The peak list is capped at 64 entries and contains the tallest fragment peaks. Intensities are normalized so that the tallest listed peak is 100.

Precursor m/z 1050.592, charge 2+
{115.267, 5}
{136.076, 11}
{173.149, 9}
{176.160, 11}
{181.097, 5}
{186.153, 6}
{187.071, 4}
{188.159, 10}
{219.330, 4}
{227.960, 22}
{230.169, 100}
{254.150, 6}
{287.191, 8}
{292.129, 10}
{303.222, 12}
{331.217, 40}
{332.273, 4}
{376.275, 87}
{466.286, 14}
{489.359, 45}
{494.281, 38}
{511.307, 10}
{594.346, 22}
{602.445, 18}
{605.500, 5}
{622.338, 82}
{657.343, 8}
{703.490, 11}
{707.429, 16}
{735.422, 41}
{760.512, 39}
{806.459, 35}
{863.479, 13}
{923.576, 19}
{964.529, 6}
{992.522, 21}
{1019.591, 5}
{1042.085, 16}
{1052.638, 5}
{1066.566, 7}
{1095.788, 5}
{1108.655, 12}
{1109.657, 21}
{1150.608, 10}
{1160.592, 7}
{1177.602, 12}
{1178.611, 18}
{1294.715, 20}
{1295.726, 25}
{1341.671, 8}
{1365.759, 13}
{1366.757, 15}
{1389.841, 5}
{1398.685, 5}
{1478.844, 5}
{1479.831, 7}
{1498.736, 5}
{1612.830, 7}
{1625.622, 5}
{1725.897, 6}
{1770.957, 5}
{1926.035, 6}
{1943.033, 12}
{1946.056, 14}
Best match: [TMT6plex]-TYQLAGEGQYGTLLK[TMT6plex]
P(correct): 99%
Mods: a TMT 6/10/11-plex tag on the N-terminus and a TMT 6/10/11-plex tag on K15
Elemental formula: C90[13C]8H156N20[15N]2O28
Explained intensity: 77%
Bonds covered: 13 of 14
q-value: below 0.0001
Taxon: Drosophila melanogaster
Observed mass: 2099.169 Da
Fragment ions:
136.076 Imm-Y
187.071 internal-GE
230.169 tag ion
292.129 internal-YQ
303.222 a1
331.217 b1
376.275 y1
466.286 a2
489.359 y2
494.281 b2
594.346 a3
602.445 y3
622.338 b3
703.490 y4
707.429 a4
735.422 b4
760.512 y5
806.459 b5
863.479 b6
923.576 y6
964.529 a7
992.522 b7
1042.085 prec-NH3++
1108.655 y8
1177.602 b9
1178.611 b9 isotope
1294.715 y10
1295.726 y10 isotope
1365.759 y11
1366.757 y11 isotope
1478.844 y12
1498.736 b12

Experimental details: Biological source: Drosophila melanogaster. Peptides were produced with trypsin as the protease. The instrument was Orbitrap Fusion, and the fragmentation method was HCD.